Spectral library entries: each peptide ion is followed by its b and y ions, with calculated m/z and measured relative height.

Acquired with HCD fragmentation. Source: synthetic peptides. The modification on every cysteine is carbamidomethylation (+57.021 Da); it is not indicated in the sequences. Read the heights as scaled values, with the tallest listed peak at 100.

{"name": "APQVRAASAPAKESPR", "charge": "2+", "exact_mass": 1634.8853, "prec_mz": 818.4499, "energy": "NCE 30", "moz": [169.0972, 175.1190, 272.1717, 297.1557, 359.2037, 396.2242, 488.2463, 552.3253, 620.8415, 623.3624, 639.3517, 670.3757, 682.8677, 694.3995, 734.4050, 781.4315, 782.9313, 784.4312, 852.4686, 855.4683, 942.5003, 1013.5374, 1020.5585, 1084.5746, 1148.6534, 1277.6960, 1364.7281], "I": [4, 17, 26, 9, 100, 11, 7, 26, 9, 4, 13, 9, 26, 4, 15, 9, 9, 24, 30, 13, 17, 15, 11, 35, 11, 48, 11], "ion": ["b2", "y1", "y2", "b3", "y3", "b4", "y4", "b5", "y12^2", "b6", "b13^2", "y13^2", "b14^2", "b7", "y14^2", "b8", "y15^2", "y7", "b9", "y8", "y9", "y10", "b11", "y11", "b12", "b13", "b14"]}

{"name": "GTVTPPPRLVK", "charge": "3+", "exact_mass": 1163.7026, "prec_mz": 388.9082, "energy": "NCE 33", "moz": [147.1128, 159.0764, 258.1448, 306.7132, 355.2396, 359.1925, 403.7660, 454.2898, 515.3664, 612.4191, 709.4719, 806.5247], "I": [9, 12, 2, 3, 45, 2, 40, 2, 2, 42, 100, 23], "ion": ["y1", "b2", "b3", "y5^2", "y6^2", "b4", "y7^2", "y8^2", "y4", "y5", "y6", "y7"]}

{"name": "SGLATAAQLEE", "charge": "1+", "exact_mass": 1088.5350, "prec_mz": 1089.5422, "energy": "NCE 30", "moz": [258.1448, 277.1030, 329.1819, 390.1871, 430.2296, 501.2667, 518.2457, 572.3038, 700.3624, 813.4465], "I": [57, 14, 65, 39, 43, 98, 31, 100, 82, 59], "ion": ["b3", "y2", "b4", "y3", "b5", "b6", "y4", "b7", "b8", "b9"]}

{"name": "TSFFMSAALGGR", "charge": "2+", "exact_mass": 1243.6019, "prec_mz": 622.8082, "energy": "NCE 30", "moz": [175.1190, 189.0870, 232.1404, 289.1619, 336.1554, 381.7000, 402.2459, 455.2342, 473.2831, 483.2238, 544.3202, 631.3522, 762.3927, 909.4611, 1056.5295], "I": [10, 14, 3, 14, 19, 3, 14, 12, 22, 5, 29, 98, 100, 70, 24], "ion": ["y1", "b2", "y2", "y3", "b3", "y8^2", "y4", "y9^2", "y5", "b4", "y6", "y7", "y8", "y9", "y10"]}

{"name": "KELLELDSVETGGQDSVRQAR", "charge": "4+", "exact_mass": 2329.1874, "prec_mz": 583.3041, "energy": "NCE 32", "moz": [175.1190, 246.1561, 258.1448, 358.5197, 358.7117, 371.2289, 374.2146, 392.2023, 416.2252, 421.2369, 464.7529, 480.2545, 484.3130, 508.7652, 514.2871, 537.2759, 578.8084, 587.7998, 613.3555, 652.3211, 701.8553, 716.4162, 726.4396, 745.3713, 802.8848, 841.4666, 928.4986, 1027.5670, 1156.6096], "I": [10, 1, 3, 1, 18, 5, 2, 3, 7, 1, 4, 5, 7, 18, 1, 73, 6, 97, 17, 100, 9, 2, 7, 8, 5, 8, 13, 4, 2], "ion": ["y1", "y2", "b2", "y10^3", "y6^2", "b3", "y3", "y11^3", "y7^2", "b7^2", "b8^2", "y8^2", "b4", "y9^2", "b9^2", "y10^2", "b10^2", "y11^2", "b5", "y12^2", "y13^2", "y6", "b6", "y14^2", "y15^2", "b7", "b8", "b9", "b10"]}

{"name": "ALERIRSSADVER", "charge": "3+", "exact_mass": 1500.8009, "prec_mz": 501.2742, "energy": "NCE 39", "moz": [175.1190, 185.1284, 304.1616, 370.2323, 403.2299, 413.7483, 457.2643, 460.2332, 470.2722, 492.7829, 516.7753, 518.2569, 550.2964, 583.3562, 589.2940, 599.8306, 659.3471, 664.3519, 676.3260, 763.3581], "I": [71, 15, 6, 13, 47, 2, 2, 4, 6, 3, 11, 13, 100, 1, 7, 7, 1, 12, 6, 8], "ion": ["y1", "b2", "y2", "b6^2", "y3", "b7^2", "b8^2", "y8^2", "b4", "b9^2", "y9^2", "y4", "b10^2", "b5", "y5", "b11^2", "y11^2", "b12^2", "y6", "y7"]}